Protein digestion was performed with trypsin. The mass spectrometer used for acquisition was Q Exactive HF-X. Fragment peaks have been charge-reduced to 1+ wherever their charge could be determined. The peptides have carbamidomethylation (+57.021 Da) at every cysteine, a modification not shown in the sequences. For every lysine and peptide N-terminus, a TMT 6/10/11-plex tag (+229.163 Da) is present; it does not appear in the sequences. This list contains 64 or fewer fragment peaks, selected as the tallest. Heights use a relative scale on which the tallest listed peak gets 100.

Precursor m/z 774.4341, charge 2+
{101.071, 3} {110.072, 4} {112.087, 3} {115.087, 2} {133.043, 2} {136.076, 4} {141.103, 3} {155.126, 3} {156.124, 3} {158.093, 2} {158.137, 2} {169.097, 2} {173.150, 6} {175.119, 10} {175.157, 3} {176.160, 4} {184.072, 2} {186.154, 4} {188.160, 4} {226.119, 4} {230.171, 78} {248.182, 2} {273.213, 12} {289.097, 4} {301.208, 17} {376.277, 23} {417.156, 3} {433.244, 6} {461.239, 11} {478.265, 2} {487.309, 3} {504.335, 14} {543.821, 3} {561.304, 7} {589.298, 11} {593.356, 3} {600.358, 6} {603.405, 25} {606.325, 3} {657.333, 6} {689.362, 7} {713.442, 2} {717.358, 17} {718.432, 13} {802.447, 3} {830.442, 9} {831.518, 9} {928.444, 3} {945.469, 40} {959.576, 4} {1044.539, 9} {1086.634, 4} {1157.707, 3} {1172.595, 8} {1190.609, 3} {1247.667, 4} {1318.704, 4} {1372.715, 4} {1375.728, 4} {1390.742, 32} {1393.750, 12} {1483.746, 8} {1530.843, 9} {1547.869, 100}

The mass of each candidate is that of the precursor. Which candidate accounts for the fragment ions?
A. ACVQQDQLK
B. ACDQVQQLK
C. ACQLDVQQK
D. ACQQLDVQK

D
Matched ions (b and y): 5 for A, 5 for B, 9 for C and 15 for D.

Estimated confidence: 0.99
Assigned peaks: 101.07 immonium Q | 133.04 immonium C(cam) | 230.17 whole tag | 273.21 a1 | 301.21 b1 | 376.28 y1 | 417.16 int. CQQ | 433.24 a2 | 461.24 b2 | 487.31 y2-NH3 | 504.34 y2 | 561.30 a3 | 589.30 b3 | 603.41 y3 | 689.36 a4 | 717.36 b4 | 718.43 y4 | 802.45 a5 | 830.44 b5 | 831.52 y5 | 928.44 b6-NH3 | 945.47 b6 | 959.58 y6 | 1044.54 b7 | 1172.60 b8 | 1247.67 y8 | 1547.87 precursor